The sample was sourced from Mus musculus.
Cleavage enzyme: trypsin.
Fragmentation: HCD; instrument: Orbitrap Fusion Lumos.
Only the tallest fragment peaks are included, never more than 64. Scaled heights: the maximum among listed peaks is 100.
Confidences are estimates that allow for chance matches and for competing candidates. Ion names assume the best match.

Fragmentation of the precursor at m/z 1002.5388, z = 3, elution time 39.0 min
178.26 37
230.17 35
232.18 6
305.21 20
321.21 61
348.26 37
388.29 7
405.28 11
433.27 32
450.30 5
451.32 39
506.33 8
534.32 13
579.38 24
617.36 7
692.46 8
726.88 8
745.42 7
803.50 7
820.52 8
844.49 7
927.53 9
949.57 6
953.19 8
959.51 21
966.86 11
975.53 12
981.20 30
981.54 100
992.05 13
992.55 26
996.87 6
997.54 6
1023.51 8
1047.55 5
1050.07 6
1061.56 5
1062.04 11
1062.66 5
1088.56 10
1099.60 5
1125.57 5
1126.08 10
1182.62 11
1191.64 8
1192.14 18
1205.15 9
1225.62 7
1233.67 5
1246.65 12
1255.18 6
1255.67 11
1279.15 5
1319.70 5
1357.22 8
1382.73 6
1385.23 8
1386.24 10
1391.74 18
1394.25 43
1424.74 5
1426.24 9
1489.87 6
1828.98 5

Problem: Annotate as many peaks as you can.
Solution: precursor-CH4SO+++ isotope 981.54, y1 451.32, b1 433.27, precursor-CH4SO+++ 981.20, y14++ isotope 992.55, y2 579.38, b6-CH4SO 959.51, tag ion 305.21, y14++ 992.05, b2 534.32, a1 405.28, b7-CH4SO 1088.56, y13++ 927.53, b6 1023.51, y4 820.52, y3 692.46, a2 506.33, b4-CH4SO 745.42, b5-CH4SO 844.49, b3-CH4SO 617.36, b8-CH4SO 1225.62, y4-NH3 803.50, y5 949.57, precursor-NH3+++ 996.87, y6 1062.66

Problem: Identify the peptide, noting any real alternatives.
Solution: (tmtpro)-QTM(ox)QVDEHARPQTTLEQLQK(tmtpro)
Chance of being right: 0.99

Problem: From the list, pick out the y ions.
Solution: y1, y2, y3, y4, y5, y6, y13 and y14.

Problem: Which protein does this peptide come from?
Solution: 3-ketoacyl-CoA thiolase, mitochondrial (Acaa2, Q8BWT1), residues 215 to 234.